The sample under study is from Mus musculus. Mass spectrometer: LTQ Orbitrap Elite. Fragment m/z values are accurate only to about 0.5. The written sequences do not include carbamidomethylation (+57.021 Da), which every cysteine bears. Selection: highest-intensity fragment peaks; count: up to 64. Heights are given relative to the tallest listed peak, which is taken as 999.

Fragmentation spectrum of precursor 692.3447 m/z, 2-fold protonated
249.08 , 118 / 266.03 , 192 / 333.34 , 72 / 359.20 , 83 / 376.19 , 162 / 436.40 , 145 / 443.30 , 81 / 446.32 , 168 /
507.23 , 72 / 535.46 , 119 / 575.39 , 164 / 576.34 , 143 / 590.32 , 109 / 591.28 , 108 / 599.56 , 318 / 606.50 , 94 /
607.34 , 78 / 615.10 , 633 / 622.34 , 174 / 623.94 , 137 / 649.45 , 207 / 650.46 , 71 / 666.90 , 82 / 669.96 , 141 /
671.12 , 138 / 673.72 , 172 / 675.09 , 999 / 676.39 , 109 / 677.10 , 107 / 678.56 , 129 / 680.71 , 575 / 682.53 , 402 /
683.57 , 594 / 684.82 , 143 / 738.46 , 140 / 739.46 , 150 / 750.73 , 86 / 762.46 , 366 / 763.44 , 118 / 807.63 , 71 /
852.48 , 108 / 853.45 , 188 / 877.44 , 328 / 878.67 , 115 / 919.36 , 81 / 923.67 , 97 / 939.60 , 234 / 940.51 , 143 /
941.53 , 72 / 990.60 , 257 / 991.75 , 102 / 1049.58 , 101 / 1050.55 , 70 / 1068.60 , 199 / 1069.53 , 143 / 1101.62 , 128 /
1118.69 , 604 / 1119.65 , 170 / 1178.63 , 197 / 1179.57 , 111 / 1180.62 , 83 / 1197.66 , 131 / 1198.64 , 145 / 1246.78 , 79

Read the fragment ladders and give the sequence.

At charge 2+, a precursor m/z of 692.3447 gives a neutral mass of 1382.675 Da.

y series from the C-terminal end, starting value H2O + H+ (19.018):
y(n) 436.40: +417.38 = an unresolved gap
y(n) 535.46: +99.06 = V
y(n) 649.45: +113.99 = N
y(n) 762.46: +113.01 = L/I
y(n) 877.44: +114.98 = D
y(n) 990.60: +113.16 = L/I
y(n) 1118.69: +128.09 = K/Q
y(n) 1246.78: +128.09 = K/Q
Subtract the last y ion from the whole peptide (MH+): 136.90 = H

b ions in order from the N-terminus, measured from a proton (1.007):
b2 266.03: +265.02 = perhaps H + K/Q (order unknown)
b4 507.23: +241.20 = perhaps K/Q + L/I (order unknown)
b5 622.34: +115.11 = D
b(n) 1049.58: +427.24 = an unresolved gap
From the last b ion to the whole peptide (MH+ - H2O): 316.09 = perhaps C(+57.02) + R (order unknown)

b 1049.58 plus y 436.40 differs from the neutral mass plus two protons by 101.29 = T

Partial sequence: H(K/Q)(K/Q)LDLNVT<316.09>. Read L as L or I.

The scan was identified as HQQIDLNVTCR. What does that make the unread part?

- C[+57.0215]R: calculated 316.132, observed 316.09
Total: 1382.672 Da calculated, 1382.675 Da from the precursor.

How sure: confident, 99%
Peaks accounted for:
249.08 b2-NH3
266.03 b2
376.19 b3-H2O
436.40 y3
507.23 b4
535.46 y4
615.10 y10-H2O 2+
622.34 b5
623.94 y10 2+
649.45 y5
650.46 y5 iso1
683.57 precursor-H2O 2+
762.46 y6
763.44 y6 iso1
877.44 y7
990.60 y8
991.75 y8 iso1
1049.58 b9
1050.55 b9 iso1
1101.62 y9-NH3
1118.69 y9
1119.65 y9 iso1
1246.78 y10